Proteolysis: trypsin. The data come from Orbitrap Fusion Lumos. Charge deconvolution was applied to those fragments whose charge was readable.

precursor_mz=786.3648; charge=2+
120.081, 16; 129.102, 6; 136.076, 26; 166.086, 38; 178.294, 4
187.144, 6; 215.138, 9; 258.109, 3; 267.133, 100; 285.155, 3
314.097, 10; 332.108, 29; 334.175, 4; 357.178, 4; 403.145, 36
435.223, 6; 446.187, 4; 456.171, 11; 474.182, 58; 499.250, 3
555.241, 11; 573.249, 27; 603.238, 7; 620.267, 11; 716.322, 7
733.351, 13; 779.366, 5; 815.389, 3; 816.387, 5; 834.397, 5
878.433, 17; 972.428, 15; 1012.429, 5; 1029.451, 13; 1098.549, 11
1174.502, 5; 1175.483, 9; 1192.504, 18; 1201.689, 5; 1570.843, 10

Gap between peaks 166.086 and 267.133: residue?
Spacing 101.047 -> threonine (T), residue mass 101.048.

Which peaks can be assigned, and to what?
- imm(F), 120.08
- imm(Y), 136.08
- y1, 166.09
- IT-CO internal, 187.14
- IT internal, 215.14
- DAA internal, 258.11
- y2, 267.13
- NIG internal, 285.16
- b3-H2O, 314.10
- b3, 332.11
- IGY internal, 334.18
- DAAV internal, 357.18
- b4, 403.15
- GYIT internal, 435.22
- a5, 446.19
- b5-H2O, 456.17
- b5, 474.18
- b6-H2O, 555.24
- b6, 573.25
- b10, 972.43
- b11-NH3, 1012.43
- b11, 1029.45
- y10, 1098.55
- b12-H2O, 1174.50
- b12-NH3, 1175.48
- b12, 1192.50

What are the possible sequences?
DTDAAVGDNIGYITF - 0.99

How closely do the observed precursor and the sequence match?
Using the theoretical m/z of 786.3648, one obtains an error of 0.0 ppm.